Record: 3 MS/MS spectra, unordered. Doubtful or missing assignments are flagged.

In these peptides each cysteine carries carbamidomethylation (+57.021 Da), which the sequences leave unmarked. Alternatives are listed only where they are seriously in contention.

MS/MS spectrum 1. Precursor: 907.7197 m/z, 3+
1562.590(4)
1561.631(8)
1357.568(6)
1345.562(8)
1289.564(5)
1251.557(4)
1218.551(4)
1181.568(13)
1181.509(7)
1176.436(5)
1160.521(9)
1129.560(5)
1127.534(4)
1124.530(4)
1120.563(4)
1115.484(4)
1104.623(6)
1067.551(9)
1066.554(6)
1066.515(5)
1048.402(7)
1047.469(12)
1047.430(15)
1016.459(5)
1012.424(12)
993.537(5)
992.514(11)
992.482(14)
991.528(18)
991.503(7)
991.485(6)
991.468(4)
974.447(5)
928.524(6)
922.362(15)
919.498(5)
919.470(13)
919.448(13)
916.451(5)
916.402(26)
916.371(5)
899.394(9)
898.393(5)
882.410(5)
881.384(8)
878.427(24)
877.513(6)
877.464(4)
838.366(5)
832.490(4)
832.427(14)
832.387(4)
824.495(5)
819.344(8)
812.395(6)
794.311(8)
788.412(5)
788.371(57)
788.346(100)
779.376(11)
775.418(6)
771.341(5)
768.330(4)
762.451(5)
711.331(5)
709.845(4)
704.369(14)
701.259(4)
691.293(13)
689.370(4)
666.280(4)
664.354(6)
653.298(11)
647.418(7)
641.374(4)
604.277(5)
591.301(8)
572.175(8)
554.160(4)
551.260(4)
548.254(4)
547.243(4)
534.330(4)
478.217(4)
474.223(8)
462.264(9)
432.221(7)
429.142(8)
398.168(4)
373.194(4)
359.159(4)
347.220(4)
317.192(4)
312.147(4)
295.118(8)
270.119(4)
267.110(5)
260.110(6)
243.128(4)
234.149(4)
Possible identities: {"M[+15.9949]FTSGIDLM[+15.9949]DMASELMQPSGDDAAR": "uncertain", "M[+15.9949]FTSGIDLMDM[+15.9949]ASELMQPSGDDAAR": "uncertain"}
The peaks do not settle the modification site.
Fragment ions for the leading candidate:
* 317.192 = y3
* 432.221 = y4
* 547.243 = y5
* 604.277 = y6
* 691.293 = y7
* 788.346 = y8
* 916.402 = y9
* 1047.469 = y10
* 1160.521 = y11
* 1289.564 = y12
* 653.298 = b6
* 768.330 = b7
* 1345.562 = b12
* 1561.631 = b14
* 771.341 = y8-NH3
* 898.393 = y9-H2O
* 899.394 = y9-NH3
* 838.366 = y16-H2O²⁺

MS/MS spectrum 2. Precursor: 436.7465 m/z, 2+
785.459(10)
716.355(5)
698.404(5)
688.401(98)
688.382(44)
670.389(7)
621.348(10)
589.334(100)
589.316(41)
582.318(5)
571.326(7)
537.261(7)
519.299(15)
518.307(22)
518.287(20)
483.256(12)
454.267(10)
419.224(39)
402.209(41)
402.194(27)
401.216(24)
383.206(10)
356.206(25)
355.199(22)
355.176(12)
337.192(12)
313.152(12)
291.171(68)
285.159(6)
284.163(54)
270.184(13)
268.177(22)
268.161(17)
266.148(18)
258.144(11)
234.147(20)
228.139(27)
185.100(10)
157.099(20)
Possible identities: {"SPVAVQGSK": "secure"}
Fragment ions:
* 234.147 = y2
* 291.171 = y3
* 419.224 = y4
* 518.287 = y5
* 589.334 = y6
* 688.401 = y7
* 785.459 = y8
* 284.163 = b3
* 355.199 = b4
* 454.267 = b5
* 582.318 = b6
* 401.216 = y4-H2O
* 402.194 = y4-NH3
* 571.326 = y6-H2O
* 670.389 = y7-H2O
* 266.148 = b3-H2O
* 337.192 = b4-H2O
* 621.348 = b7-H2O
* 157.099 = a2
* 270.184 = VAV internal
* 285.159 = VQG internal

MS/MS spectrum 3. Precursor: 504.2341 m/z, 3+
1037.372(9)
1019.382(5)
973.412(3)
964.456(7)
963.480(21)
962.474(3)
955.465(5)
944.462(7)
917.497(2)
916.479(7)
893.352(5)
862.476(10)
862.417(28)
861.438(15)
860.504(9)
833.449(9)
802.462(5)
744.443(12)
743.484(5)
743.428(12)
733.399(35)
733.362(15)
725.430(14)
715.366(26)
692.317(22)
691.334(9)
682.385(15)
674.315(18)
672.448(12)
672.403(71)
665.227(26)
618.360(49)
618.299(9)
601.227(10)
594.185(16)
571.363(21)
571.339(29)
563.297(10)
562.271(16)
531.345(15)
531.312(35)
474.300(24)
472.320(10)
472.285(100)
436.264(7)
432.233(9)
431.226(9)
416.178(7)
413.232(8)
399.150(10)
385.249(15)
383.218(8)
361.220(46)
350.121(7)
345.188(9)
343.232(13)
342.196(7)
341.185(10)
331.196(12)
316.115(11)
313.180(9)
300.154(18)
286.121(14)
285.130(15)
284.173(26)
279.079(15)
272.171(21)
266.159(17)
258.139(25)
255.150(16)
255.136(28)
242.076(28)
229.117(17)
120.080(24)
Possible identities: {"M[+15.9949]MADEALDSGLVSR": "uncertain", "MM[+15.9949]ADEALDSGLVSR": "uncertain"}
The peaks do not settle the modification site.
Fragment ions for the leading candidate:
* 361.220 = y3
* 474.300 = y4
* 618.360 = y6
* 917.497 = y9
* 279.079 = b2
* 350.121 = b3
* 594.185 = b5
* 665.227 = b6
* 893.352 = b8
* 1037.372 = b10
* 715.366 = y7-H2O
* 286.121 = b3-CH4SO
* 601.227 = b6-CH4SO
* 1019.382 = b10-H2O

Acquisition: Taxonomy: Mus musculus. The digestion used trypsin. Spectra were acquired on TripleTOF 5600.